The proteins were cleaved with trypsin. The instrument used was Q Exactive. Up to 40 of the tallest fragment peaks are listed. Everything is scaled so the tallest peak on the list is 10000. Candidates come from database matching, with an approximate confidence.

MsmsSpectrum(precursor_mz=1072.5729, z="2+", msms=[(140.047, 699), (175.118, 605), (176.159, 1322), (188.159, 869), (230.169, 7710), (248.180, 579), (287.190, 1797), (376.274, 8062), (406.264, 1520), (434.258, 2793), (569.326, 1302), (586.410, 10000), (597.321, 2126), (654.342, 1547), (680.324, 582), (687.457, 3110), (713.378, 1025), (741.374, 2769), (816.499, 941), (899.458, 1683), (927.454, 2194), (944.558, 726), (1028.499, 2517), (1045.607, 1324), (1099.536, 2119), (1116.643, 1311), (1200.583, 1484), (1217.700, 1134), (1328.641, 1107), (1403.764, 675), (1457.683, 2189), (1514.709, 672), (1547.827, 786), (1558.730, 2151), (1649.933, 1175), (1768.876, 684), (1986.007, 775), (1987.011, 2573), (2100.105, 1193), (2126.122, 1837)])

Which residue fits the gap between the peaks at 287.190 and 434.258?
That is a gap of 147.068, so it matches phenylalanine (F) (residue mass 147.068).

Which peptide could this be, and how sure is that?
(tmt)-GFYGSWTATQETPIK(tmt)
Confidence: 0.99

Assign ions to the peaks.
586.410 y3
376.274 y1
230.169 cleaved tag
687.457 y4
434.258 b2
741.374 b5
1028.499 b7
927.454 b6
1457.683 b11
1558.730 b12
597.321 b3
1099.536 b8
287.190 b1
899.458 a6
654.342 b4
406.264 a2
1200.583 b9
1045.607 y7
1116.643 y8
569.326 a3
1217.700 y9
1328.641 b10
713.378 a5
816.499 y5
1547.827 y12
944.558 y6
1768.876 b14
1403.764 y10